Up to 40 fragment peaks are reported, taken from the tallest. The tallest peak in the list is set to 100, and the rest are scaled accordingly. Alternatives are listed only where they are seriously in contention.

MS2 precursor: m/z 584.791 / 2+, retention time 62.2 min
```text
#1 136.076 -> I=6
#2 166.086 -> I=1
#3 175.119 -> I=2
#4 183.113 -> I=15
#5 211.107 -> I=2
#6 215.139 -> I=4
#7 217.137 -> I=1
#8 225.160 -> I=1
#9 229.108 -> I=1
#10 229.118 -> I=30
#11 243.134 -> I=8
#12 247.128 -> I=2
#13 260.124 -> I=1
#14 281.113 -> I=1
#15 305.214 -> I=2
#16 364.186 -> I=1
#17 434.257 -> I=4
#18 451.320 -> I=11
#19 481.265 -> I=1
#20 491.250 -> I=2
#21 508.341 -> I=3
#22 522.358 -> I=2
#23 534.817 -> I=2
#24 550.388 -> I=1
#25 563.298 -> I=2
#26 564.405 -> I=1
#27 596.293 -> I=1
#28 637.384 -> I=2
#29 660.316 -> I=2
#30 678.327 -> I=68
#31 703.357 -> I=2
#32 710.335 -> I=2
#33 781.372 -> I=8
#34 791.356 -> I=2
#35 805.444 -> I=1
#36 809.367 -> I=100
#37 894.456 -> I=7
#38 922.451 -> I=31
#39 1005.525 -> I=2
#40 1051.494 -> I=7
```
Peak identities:
- 247.128: y2 +EV
- 491.250: y4 +ML
- 434.257: b1 +[TMTpro]-E
- 563.298: b2 +E
- 678.327: b3 +D
- 809.367: b4 +M
- 922.451: b5 +L
- 1051.494: b6 +E
- 229.118: y2-H2O
- 660.316: b3-H2O
- 791.356: b4-H2O
- 781.372: a4
- 894.456: a5
- 215.139: internal LE-CO
- 243.134: internal LE
- 305.214: cleaved tag
Peptide call: [TMTpro]-EEDMLEV [99%]
Mods: a TMTpro tag on the N-terminus; Calculated mass: 1167.5654 Da; Share of listed intensity explained: 81%; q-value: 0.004; Protein match: Tenascin-R (Tnr, Q8BYI9); Location: 814-820; Cleavage: one end was not made by the enzyme; Residues whose order the peaks leave open: none

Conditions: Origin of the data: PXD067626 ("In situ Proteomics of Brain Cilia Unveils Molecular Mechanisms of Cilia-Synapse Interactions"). The material is from Mus musculus. Experimental condition: extract: streptavidin-enriched biotinylated proteins; fraction: fraction 1. Protease: trypsin. Fragmentation used: HCD.